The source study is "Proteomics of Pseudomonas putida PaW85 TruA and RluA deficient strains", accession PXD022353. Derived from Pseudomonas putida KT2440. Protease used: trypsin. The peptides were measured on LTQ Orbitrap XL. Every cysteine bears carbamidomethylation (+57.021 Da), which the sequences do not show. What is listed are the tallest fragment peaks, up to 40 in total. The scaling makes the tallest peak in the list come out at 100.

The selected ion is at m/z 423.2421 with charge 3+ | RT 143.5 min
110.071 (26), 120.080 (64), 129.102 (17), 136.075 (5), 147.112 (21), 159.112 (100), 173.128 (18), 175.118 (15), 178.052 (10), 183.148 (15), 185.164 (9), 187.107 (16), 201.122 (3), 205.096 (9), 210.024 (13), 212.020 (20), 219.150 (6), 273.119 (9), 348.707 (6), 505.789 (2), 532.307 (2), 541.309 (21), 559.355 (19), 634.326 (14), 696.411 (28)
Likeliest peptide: SVASNIHSLLAR
ID confidence: 0.90
Chemical formula: C54H94N18O17
Theoretical neutral mass: 1266.7044 Da
Error: +0.0 ppm
Intensity explained: 57%
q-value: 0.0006
From protein: Sel1 repeat family protein (PP_0174, Q88RF6)
Taxon: Pseudomonas putida
Residues the ladder does not order: S1-V2, S4-I6, S8-A11
What each peak is: 175.118 is y1 | 559.355 is y5 | 696.411 is y6 | 348.707 is y6++ | 505.789 is y9++ | 541.309 is y10++ | 187.107 is b2 | 532.307 is y10-H2O++ | 159.112 is a2 | 173.128 is int SL-CO | 201.122 is int SL | 273.119 is int ASN | 110.071 is imm. H